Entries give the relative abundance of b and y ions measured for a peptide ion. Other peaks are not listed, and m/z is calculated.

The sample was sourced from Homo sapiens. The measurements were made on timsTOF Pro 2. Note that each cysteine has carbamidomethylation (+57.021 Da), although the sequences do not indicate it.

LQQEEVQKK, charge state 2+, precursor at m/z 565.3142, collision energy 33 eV
242.150:333 b2;
275.208:426 y2;
370.208:389 b3;
403.266:278 y3;
499.251:454 b4;
502.335:481 y4;
628.294:102 b5;
631.377:231 y5;
760.420:648 y6;
855.421:213 b7;
888.479:1000 y7

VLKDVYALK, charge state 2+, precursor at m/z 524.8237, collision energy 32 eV
494.297:1000 y4;
593.366:720 y5;
708.393:420 y6;
718.413:680 b6;
789.451:220 b7;
836.488:220 y7

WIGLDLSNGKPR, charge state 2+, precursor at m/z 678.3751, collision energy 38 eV
272.172:463 y2;
357.192:206 b3;
400.267:184 y3;
457.288:360 y4;
470.276:162 b4;
571.331:323 y5;
585.303:456 b5;
658.363:868 y6;
771.447:581 y7;
886.474:448 y8;
999.558:88 y9;
1056.580:1000 y10;
1169.664:338 y11

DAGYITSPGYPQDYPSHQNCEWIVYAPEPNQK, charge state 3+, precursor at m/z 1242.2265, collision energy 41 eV
407.156:312 b4;
520.240:844 b5;
708.320:875 b7;
712.362:1000 y6;
1350.611:719 y22^2+;
1509.180:406 y25^2+;
1552.696:406 y26^2+

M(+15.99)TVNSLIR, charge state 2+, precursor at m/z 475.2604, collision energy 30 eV
288.203:315 y2;
348.159:1000 b3;
401.287:685 y3;
462.202:397 b4;
488.319:712 y4;
602.362:301 y5;
662.318:137 b6

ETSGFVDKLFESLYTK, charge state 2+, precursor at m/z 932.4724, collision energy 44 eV
248.160:611 y2;
411.224:722 y3;
522.219:704 b5;
524.308:796 y4;
611.340:519 y5;
621.288:1000 b6;
740.383:185 y6;
887.451:185 y7;
977.494:222 b9;
1000.535:500 y8;
1124.562:426 b10;
1128.630:537 y9;
1243.657:889 y10;
1253.605:222 b11;
1342.725:629 y11;
1453.721:444 b13;
1546.815:185 y13;
1616.784:185 b14

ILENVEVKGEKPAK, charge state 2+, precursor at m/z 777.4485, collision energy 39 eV
227.175:852 b2;
315.203:636 y3;
356.218:114 b3;
443.298:557 y4;
470.261:1000 b4;
569.329:636 b5;
572.340:125 y5;
629.362:580 y6;
698.372:727 b6;
757.457:386 y7;
797.440:568 b7;
856.525:670 y8;
985.568:886 y9;
1084.636:227 y10;
1111.599:239 b10;
1198.679:386 y11;
1239.694:261 b11;
1327.722:250 y12;
1336.747:398 b12;
1407.784:409 b13;
1440.806:114 y13

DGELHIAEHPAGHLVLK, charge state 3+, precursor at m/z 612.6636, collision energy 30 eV
260.197:211 y2;
302.098:495 b3;
369.237:569 y7^2+;
415.182:239 b4;
417.763:578 y8^2+;
472.349:514 y4;
486.293:780 y9^2+;
501.736:826 b9^2+;
552.241:486 b5;
585.781:404 b11^2+;
586.333:707 y11^2+;
609.408:1000 y5;
614.291:92 b12^2+;
642.875:257 y12^2+;
665.325:92 b6;
666.430:220 y6;
682.821:725 b13^2+;
711.404:459 y13^2+;
736.362:101 b7;
737.467:807 y7;
739.363:440 b14^2+;
767.946:927 y14^2+;
788.897:422 b15^2+;
834.520:266 y8;
865.405:239 b8;
1002.464:211 b9;
1171.658:431 y11;
1284.742:92 y12

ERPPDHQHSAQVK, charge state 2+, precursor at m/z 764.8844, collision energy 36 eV
286.151:220 b2;
374.240:280 y3;
445.277:1000 y4;
532.309:220 y5;
595.283:880 b5;
860.401:200 b7;
934.485:800 y8;
997.460:260 b8;
1155.529:980 b10;
1243.618:440 y11

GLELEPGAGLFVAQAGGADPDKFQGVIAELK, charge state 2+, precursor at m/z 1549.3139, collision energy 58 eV
573.361:967 y5;
1084.567:623 b11;
1254.673:623 b13;
1344.752:1000 y12;
1638.849:410 b18

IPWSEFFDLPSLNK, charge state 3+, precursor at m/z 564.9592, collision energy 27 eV
461.272:930 y4;
484.255:582 b4;
558.325:651 y5;
613.298:837 b5;
671.409:860 y6;
760.366:326 b6;
933.504:1000 y8;
1022.462:512 b8